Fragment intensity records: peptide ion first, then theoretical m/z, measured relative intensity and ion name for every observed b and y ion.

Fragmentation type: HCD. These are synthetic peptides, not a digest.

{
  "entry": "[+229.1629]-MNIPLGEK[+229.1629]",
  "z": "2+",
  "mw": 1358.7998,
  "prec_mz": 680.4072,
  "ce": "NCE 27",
  "data": [[361.211, 3601, "b1"], [376.276, 3401, "y1"], [386.742, 400, "y5²⁺"], [443.284, 100, "y6²⁺"], [475.254, 3401, "b2"], [505.318, 200, "y2"], [562.340, 1700, "y3"], [588.338, 9999, "b3"], [685.390, 200, "b4"], [772.477, 6899, "y5"], [798.474, 400, "b5"], [855.496, 100, "b6"], [885.561, 400, "y6"], [984.539, 500, "b7"], [999.604, 800, "y7"]]
}

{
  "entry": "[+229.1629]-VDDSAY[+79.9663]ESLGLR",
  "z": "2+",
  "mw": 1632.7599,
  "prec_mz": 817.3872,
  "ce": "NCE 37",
  "data": [[175.119, 8398, "y1"], [288.203, 1200, "y2"], [329.239, 4299, "b1"], [345.224, 3701, "y3"], [444.266, 7201, "b2"], [458.309, 1800, "y4"], [545.341, 4299, "y5"], [559.292, 9999, "b3"], [646.325, 1999, "b4"], [674.383, 600, "y6"], [717.362, 4399, "b5"], [917.413, 600, "y7"], [960.391, 1800, "b6"], [988.450, 600, "y8"], [1075.482, 5497, "y9"], [1089.434, 1700, "b7"], [1176.466, 700, "b8"], [1190.509, 2600, "y10"], [1289.550, 400, "b9"], [1305.536, 1899, "y11"], [1346.571, 1000, "b10"], [1459.656, 1300, "b11"]]
}

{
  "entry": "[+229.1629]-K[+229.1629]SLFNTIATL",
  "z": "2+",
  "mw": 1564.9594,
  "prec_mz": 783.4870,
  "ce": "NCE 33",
  "data": [[132.102, 100, "y1"], [233.150, 1000, "y2"], [304.187, 200, "y3"], [524.831, 1800, "b5²⁺"], [575.355, 9999, "b6²⁺"], [587.428, 200, "b1"], [631.897, 7900, "b7²⁺"], [667.416, 9101, "b8²⁺"], [674.460, 100, "b2"], [717.940, 2600, "b9²⁺"], [787.544, 200, "b3"], [934.613, 200, "b4"], [1048.656, 200, "b5"], [1149.703, 300, "b6"], [1262.787, 200, "b7"], [1333.824, 100, "b8"]]
}

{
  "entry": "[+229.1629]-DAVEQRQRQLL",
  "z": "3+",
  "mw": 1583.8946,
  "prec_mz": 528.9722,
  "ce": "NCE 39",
  "data": [[132.102, 2264, "y1"], [245.186, 755, "y2"], [345.197, 3962, "b1"], [416.234, 9999, "b2"], [464.756, 1698, "b6²⁺"], [471.286, 9809, "y7²⁺"], [515.303, 8866, "b3"], [528.785, 1321, "b7²⁺"], [585.341, 944, "y9²⁺"], [606.836, 3020, "b8²⁺"], [620.860, 5849, "y10²⁺"], [644.345, 7167, "b4"], [657.404, 1510, "y5"], [772.404, 566, "b5"]]
}

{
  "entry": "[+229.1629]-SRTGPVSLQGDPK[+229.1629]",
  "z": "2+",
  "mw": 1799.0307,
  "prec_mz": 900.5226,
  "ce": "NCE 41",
  "data": [[317.202, 400, "b1"], [376.276, 1500, "y1"], [473.328, 9999, "y2"], [574.351, 200, "b3"], [588.355, 100, "y3"], [631.372, 200, "b4"], [645.377, 200, "y4"], [664.375, 700, "y11²⁺"], [773.435, 200, "y5"], [886.520, 200, "y6"], [1027.610, 200, "b8"], [1212.690, 300, "b10"], [1327.717, 5800, "b11"]]
}

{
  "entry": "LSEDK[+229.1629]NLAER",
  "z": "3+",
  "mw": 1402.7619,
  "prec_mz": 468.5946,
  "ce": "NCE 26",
  "data": [[175.119, 500, "y1"], [201.123, 1100, "b2"], [304.162, 300, "y2"], [375.199, 2500, "y3"], [401.729, 200, "b5²⁺"], [458.750, 300, "b6²⁺"], [480.295, 1300, "y6²⁺"], [488.283, 800, "y4"], [515.293, 200, "b7²⁺"], [537.809, 2400, "y7²⁺"], [602.326, 8197, "y5"], [645.846, 9999, "y9²⁺"]]
}